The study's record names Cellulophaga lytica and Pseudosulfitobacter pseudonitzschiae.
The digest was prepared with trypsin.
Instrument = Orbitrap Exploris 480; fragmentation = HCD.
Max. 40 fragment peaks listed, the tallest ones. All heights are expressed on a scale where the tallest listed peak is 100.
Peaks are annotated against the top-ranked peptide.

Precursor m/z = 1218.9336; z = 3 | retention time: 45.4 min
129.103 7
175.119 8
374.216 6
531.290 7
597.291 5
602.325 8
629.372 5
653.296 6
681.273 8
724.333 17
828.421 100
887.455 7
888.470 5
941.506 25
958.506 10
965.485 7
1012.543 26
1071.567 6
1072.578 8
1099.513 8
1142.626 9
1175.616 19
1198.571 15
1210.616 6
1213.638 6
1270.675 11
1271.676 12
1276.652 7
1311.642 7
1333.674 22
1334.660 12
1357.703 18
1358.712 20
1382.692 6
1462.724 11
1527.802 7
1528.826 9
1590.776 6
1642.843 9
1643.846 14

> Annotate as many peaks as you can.
175.119: y(1), 531.290: y(4), 597.291: int(PIEQE), 602.325: y(5), 653.296: b(5), 724.333: b(6), 828.421: y(7), 941.506: y(8), 965.485: y(17)²⁺, 1012.543: y(9), 1175.616: y(10), 1198.571: b(10), 1276.652: y(11), 1311.642: b(11), 1333.674: y(12), 1382.692: b(12), 1462.724: y(13), 1590.776: y(14)

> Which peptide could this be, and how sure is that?
TYKMEAPFMVLATQNPIEQEGTYALPEAQLDR
Confidence: 0.99
Likely interfering peptide: LDDSSYIDGLSGAALAEEAALQAR [z=2] - 374.216: y(3), 629.372: y(6), 681.273: b(6), 887.455: y(8), 1270.675: y(13), 1357.703: y(14), 1642.843: y(17)